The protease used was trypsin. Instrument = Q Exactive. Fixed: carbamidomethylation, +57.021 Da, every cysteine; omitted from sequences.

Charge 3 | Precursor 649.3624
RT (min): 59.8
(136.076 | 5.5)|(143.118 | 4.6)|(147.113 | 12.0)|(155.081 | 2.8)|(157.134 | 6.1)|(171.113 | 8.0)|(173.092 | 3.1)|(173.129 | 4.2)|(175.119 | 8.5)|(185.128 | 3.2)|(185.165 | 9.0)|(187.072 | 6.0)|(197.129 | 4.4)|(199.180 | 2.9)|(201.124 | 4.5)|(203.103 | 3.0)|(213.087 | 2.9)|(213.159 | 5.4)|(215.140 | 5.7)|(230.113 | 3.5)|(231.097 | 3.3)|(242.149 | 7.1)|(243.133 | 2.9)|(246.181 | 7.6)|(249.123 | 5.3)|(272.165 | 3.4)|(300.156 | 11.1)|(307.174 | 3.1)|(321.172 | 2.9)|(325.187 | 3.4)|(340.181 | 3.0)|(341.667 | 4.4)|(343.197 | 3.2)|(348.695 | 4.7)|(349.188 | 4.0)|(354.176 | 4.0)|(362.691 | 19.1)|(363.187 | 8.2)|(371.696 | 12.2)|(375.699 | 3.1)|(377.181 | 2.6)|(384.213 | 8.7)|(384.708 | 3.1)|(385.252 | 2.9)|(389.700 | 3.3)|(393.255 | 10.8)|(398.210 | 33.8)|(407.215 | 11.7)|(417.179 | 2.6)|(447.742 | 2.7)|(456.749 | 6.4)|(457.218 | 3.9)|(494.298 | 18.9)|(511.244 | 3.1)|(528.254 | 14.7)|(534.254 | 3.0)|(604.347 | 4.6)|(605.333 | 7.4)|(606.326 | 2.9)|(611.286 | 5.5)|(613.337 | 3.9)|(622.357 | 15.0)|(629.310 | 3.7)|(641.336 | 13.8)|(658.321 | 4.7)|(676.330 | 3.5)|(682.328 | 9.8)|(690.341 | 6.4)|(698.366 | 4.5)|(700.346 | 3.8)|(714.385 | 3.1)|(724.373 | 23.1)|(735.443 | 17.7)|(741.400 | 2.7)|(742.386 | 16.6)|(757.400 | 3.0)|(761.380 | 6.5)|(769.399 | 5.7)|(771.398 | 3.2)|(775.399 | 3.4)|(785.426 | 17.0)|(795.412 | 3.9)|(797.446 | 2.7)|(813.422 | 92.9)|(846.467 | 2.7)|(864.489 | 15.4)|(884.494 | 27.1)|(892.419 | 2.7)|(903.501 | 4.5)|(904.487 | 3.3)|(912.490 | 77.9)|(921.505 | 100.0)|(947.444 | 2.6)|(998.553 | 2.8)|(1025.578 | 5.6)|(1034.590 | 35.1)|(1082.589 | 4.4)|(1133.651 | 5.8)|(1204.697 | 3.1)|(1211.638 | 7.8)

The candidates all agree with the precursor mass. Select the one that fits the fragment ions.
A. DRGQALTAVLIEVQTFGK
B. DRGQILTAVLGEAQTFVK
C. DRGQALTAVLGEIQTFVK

DRGQALTAVLGEIQTFVK, listed as C. In terms of matched b and y ions, the counts are 16 for A, 7 for B and 25 for C.

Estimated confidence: very high, 99%
Fragment ions:
921.51: y8
813.42: b8
912.49: b9
1034.59: y9
398.21: b8-H2O^2+
884.49: a9
724.37: b7-H2O
362.69: b7-H2O^2+
494.30: y4
735.44: y6
785.43: a8
742.39: b7
864.49: y7
622.36: y5
528.25: b5
641.34: b6
371.70: b7^2+
147.11: y1
407.22: b8^2+
300.16: int(LGE)
185.17: int(VL-CO)
363.19: b7-NH3^2+
171.11: int(AV)
1211.64: b12
246.18: y2
605.33: y5-NH3
242.15: int(IQ)
456.75: b9^2+
157.13: int(AL-CO)
187.07: int(GE)
1133.65: y10
215.14: int(LT)
1025.58: b10
213.16: int(VL)
249.12: int(TF)
604.35: y5-H2O
143.12: int(AV-CO)
903.50: y8-H2O
1082.59: b11
197.13: y3^2+
795.41: b8-H2O
457.22: b4
230.11: int(QT)
325.19: int(IQT-H2O)
904.49: y8-NH3
343.20: int(IQT)
185.13: int(AL)
1204.70: y11
173.09: int(TA)
243.13: int(EI)
606.33: b12^2+
321.17: b6^2+
155.08: int(TA-H2O)
447.74: b9-H2O^2+
846.47: y7-H2O
377.18: int(QTF)